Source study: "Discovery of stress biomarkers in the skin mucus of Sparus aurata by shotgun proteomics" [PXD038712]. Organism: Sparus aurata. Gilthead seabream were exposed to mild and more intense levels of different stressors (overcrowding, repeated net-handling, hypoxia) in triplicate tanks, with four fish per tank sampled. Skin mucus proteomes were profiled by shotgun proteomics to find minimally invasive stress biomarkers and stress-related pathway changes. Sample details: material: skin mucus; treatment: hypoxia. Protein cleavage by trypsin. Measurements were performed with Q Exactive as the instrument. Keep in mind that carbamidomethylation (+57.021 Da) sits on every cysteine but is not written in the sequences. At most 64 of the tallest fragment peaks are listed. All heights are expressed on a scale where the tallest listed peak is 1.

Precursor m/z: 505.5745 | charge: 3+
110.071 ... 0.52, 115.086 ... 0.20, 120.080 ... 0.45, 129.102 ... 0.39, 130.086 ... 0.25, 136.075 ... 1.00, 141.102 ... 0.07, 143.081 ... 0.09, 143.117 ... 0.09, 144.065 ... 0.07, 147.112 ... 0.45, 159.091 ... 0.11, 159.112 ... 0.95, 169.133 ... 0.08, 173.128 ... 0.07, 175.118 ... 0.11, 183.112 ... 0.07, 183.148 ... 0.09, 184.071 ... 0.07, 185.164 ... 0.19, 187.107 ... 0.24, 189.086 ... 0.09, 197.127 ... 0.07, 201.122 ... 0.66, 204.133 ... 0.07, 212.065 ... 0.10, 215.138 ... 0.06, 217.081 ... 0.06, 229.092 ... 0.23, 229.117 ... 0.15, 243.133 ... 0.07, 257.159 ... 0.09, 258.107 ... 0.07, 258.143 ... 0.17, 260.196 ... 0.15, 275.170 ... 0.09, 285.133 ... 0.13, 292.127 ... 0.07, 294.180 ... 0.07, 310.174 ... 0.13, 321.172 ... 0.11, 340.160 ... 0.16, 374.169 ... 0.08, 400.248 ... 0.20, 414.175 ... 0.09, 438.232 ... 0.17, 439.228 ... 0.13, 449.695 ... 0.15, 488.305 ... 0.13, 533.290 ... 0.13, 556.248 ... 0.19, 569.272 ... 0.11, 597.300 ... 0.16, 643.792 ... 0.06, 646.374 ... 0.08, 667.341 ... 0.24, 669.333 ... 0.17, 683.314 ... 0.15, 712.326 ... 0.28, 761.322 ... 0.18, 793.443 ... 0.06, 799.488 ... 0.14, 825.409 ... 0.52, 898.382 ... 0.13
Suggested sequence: AAFHELYNMYQK
Confidence: secure
Mods: none | Monoisotopic mass: 1513.7024 Da | Intensity explained: 38% | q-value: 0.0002 | Organism: Sparus aurata | Measured neutral mass: 1513.702 Da | Order not fixed by the main ion series: F3-E5
Peak identities: 147.112 -> y1+ +K | 275.170 -> y2+ +Q | 438.232 -> y3+ +Y | 569.272 -> y4+ +M | 683.314 -> y5+ +N | 143.081 -> b2+ +AA | 556.248 -> b5+ +FHE | 669.333 -> b6+ +L | 129.102 -> y1-H2O+ | 130.086 -> y1-NH3+ | 257.159 -> y2-H2O+ | 258.143 -> y2-NH3+ | 115.086 -> a2+ | 414.175 -> internal-FHE | 110.071 -> immonium H | 120.080 -> immonium F | 136.075 -> immonium Y